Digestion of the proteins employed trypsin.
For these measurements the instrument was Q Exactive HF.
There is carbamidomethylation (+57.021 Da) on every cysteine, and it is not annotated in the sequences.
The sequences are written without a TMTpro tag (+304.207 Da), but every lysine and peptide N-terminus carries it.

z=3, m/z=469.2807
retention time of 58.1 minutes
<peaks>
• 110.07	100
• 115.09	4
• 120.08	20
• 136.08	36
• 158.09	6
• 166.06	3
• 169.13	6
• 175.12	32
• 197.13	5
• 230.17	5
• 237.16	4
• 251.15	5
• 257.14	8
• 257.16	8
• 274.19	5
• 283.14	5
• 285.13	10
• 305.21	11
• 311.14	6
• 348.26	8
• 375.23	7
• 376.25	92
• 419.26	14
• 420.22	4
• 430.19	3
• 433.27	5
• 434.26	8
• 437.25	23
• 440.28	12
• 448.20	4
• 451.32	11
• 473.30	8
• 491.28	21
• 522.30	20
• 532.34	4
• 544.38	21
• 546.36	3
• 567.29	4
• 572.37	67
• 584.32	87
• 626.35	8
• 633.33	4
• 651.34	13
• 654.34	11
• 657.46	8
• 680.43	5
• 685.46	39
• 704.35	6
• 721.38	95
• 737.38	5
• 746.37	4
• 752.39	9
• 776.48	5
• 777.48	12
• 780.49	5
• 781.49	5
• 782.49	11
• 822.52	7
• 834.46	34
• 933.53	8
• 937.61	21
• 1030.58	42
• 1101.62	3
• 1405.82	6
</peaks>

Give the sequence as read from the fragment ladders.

The precursor m/z of 469.2807 at charge 3+ translates to a neutral mass of 1404.820 Da.

The y-ion series, read from the C-terminus, with a start of 19.018 (water plus a proton):
y1 175.12: +156.10 = R
y2 274.19: +99.07 = V
y3 437.25: +163.06 = Y
y4 584.32: +147.07 = F
y5 721.38: +137.06 = H
y6 834.46: +113.08 = L/I
y7 933.53: +99.07 = V
y8 1030.58: +97.05 = P
Beyond the last y ion, up to the whole peptide (MH+): 375.25 = A with the terminal +304.21

b ladder, starting at 1.007 for a proton, read from the N-terminus:
b1 376.25: +375.24 = A with the terminal +304.21
b2 473.30: +97.05 = P
b3 572.37: +99.07 = V
b4 685.46: +113.09 = L/I
b5 822.52: +137.06 = H

The matched peptide reads APVLHFYVR and has a calculated mass of 1404.820 Da. Note that the steps do not separate L from I.

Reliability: 99%
Peak annotations:
imm(H)	110.07
imm(F)	120.08
imm(Y)	136.08
y1-NH3+	158.09
int PV-CO	169.13
y1+	175.12
int PV	197.13
int LH	251.15
int HF-CO	257.14
y2-NH3+	257.16
y2+	274.19
int FY-CO	283.14
int HF	285.13
whole tag	305.21
int FY	311.14
a1+	348.26
b1+	376.25
y3-NH3+	420.22
y3+	437.25
int HFY	448.20
b2+	473.30
a3+	544.38
y4-NH3+	567.29
b3+	572.37
y4+	584.32
a4+	657.46
b4+	685.46
y5-NH3+	704.35
y5+	721.38
b5+	822.52
y6+	834.46
y7+	933.53
y8+	1030.58
precursor+	1405.82